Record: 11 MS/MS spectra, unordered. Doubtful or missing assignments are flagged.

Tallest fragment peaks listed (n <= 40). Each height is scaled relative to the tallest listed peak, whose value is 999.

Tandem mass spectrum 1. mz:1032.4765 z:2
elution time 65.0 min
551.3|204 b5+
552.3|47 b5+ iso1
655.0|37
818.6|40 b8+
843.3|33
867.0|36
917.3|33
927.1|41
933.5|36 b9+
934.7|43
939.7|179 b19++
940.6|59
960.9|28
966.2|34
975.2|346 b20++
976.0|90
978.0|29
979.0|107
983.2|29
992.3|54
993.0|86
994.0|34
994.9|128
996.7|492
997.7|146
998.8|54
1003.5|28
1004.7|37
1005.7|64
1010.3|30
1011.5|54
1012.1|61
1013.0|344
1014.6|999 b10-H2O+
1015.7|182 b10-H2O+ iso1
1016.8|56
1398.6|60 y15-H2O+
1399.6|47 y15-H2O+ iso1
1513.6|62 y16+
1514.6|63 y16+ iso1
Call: [Gln->pyro-Glu]-QIRGIPGLDVEDDEEGGGGAP - highly likely
Modified residues: cyclisation to pyroglutamate on the N-terminus
Chemical formula: C86H134N24O35
Theoretical neutral mass: 2062.9443 Da
Protein match: A-kinase anchor protein 8-like (AKAP8L, Q9ULX6)
Observed mass: 2062.938 Da

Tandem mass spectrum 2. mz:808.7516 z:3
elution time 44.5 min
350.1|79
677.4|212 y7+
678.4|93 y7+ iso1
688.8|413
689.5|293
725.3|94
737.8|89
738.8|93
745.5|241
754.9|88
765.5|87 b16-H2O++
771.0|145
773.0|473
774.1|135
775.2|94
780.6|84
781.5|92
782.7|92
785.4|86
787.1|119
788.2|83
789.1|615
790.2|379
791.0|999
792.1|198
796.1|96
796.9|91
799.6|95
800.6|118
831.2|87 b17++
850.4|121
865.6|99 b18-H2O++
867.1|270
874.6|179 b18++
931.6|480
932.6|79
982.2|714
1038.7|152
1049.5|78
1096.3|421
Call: [Acetyl]-SGGAAEKQSSTPGSLFLSPPAPAPK - about even
Observed mass: 2423.233 Da

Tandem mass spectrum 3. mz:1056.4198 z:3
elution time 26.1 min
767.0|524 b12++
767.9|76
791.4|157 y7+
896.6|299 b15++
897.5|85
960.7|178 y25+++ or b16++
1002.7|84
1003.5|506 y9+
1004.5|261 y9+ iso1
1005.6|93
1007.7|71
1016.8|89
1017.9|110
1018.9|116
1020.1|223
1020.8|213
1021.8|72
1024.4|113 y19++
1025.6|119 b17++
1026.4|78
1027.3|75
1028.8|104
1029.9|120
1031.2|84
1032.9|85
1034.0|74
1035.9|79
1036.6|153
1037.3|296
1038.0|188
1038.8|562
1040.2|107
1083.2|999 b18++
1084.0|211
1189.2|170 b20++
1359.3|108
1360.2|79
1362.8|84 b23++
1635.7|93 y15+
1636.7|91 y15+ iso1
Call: [Acetyl]-MDRTC[Carbamidomethyl]EERPAEDGSDEEDPDSMEAPTR - highly likely
Modified residues: acetylation on the N-terminus and carbamidomethylation on C5
Chemical formula: C122H191N37O56S3
Theoretical neutral mass: 3166.2398 Da
Protein match: WD repeat-containing protein 55 (WDR55, Q9H6Y2)
Observed mass: 3166.238 Da

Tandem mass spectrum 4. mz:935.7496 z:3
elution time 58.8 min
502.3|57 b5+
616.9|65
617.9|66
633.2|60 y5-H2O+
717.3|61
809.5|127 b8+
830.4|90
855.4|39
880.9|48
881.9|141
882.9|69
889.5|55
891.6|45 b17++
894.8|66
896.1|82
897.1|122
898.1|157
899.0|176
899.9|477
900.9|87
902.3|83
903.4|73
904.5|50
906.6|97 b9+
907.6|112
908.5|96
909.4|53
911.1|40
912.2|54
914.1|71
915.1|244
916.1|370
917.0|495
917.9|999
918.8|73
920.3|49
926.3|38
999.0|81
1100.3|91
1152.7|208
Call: VSDSIPPLPPPQQPQAEEDEDDWES - about even
Observed mass: 2804.227 Da

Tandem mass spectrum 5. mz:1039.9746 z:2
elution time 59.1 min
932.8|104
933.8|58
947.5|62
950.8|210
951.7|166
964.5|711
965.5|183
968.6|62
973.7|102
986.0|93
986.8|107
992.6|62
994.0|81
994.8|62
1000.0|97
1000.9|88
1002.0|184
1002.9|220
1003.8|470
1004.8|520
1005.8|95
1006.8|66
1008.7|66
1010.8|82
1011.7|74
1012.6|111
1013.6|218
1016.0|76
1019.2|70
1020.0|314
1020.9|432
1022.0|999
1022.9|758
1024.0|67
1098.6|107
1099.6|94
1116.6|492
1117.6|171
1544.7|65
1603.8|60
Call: TSVATQC[Carbamidomethyl]DPEEIIVLSDSD - about even
Observed mass: 2077.935 Da

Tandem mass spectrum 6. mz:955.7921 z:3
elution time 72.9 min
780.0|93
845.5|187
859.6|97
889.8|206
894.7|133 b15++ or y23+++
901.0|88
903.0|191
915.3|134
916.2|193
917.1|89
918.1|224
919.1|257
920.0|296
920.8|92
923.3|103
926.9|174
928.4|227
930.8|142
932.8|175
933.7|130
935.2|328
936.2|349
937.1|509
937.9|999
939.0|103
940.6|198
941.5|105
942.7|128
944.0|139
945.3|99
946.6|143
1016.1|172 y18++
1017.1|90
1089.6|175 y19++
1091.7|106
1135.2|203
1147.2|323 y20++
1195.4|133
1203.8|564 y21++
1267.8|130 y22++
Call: [Acetyl]-AAFKLDFLPEMMVDHC[Carbamidomethyl]SLNSSPVSK - highly likely
Modified residues: acetylation on the N-terminus and carbamidomethylation on C16
Chemical formula: C126H197N31O39S3
Theoretical neutral mass: 2864.3547 Da
Observed mass: 2864.354 Da

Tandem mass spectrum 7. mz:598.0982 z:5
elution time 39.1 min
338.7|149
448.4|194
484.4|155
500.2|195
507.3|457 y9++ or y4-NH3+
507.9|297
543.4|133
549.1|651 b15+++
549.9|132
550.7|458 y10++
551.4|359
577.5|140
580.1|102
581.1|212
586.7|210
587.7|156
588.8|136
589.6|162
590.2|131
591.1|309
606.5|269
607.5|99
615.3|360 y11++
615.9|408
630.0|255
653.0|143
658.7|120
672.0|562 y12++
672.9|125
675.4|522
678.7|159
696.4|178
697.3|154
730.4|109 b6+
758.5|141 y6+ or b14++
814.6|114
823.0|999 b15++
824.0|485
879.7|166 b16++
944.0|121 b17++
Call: C[Carbamidomethyl]DLRANLVKNGC[Carbamidomethyl]GGEIESPASSFHVLR - highly likely
Modified residues: carbamidomethylation on C1 and carbamidomethylation on C12
Chemical formula: C125H204N40O41S2
Theoretical neutral mass: 2985.4549 Da
Protein match: Integrin beta-5 (ITGB5, P18084)
Observed mass: 2985.455 Da

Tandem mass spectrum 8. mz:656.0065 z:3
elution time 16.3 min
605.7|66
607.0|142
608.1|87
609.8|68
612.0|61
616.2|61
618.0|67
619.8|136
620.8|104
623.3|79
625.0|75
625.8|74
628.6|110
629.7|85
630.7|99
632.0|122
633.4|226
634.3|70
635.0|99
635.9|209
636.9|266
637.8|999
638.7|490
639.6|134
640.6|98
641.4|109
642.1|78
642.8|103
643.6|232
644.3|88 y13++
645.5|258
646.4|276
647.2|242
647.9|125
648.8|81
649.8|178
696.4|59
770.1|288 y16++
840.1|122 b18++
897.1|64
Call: [Acetyl]-ASARPPGRAC[Carbamidomethyl]ASASAPAGLR - about even
Observed mass: 1964.998 Da

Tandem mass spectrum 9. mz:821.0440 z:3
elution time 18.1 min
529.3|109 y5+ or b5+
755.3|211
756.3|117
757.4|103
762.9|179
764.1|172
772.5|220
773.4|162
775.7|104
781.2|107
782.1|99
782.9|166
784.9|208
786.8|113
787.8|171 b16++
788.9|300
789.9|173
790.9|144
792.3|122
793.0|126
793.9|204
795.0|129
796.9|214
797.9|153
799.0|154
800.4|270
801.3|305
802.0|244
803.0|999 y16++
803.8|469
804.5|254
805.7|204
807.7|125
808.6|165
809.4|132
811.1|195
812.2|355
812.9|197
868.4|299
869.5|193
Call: EERGGQAESASSGAEQTEKADAPR - about even
Observed mass: 2460.110 Da

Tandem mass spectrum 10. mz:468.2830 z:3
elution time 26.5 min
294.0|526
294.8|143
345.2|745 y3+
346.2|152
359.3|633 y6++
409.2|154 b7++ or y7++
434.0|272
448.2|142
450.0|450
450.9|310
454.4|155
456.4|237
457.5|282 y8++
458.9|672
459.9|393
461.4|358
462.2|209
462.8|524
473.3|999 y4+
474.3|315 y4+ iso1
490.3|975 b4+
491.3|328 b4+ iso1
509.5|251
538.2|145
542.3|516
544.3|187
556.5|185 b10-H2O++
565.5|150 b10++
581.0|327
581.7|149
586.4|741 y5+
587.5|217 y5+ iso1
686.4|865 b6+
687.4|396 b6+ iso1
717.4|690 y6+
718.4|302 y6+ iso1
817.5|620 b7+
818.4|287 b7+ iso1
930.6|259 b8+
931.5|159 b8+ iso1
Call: RIGYPVMIKAVR - almost certain
Modified residues: none
Chemical formula: C64H111N19O14S
Theoretical neutral mass: 1401.8279 Da
Protein match: Methylcrotonoyl-CoA carboxylase subunit alpha, mitochondrial (MCCC1, Q96RQ3)
Observed mass: 1401.827 Da

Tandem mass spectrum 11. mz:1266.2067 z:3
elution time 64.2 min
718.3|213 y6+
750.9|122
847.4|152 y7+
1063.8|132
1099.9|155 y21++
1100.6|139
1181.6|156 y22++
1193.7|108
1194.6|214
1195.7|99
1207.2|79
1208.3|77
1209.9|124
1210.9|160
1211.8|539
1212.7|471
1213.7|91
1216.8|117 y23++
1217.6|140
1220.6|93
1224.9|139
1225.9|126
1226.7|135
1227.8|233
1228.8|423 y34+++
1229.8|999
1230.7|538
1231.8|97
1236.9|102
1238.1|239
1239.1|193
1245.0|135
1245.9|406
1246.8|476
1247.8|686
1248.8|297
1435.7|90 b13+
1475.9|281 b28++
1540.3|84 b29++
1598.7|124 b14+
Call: [Acetyl]-AAEEKDPLSYFAAYGSSSSGSSDEEDNIEPEETSR - about even
Observed mass: 3795.598 Da

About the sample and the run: Species listed for the study: Homo sapiens and Mus musculus. Sample conditions: treatment: ITGAV immunoprecipitation; extract: anti-ITGAV pull-down with streptavidin magnetic beads. Proteolytic enzyme: trypsin. Instrument: Orbitrap Fusion Lumos; fragmentation: CID. MS2 resolution: low (0.5 m/z tolerance).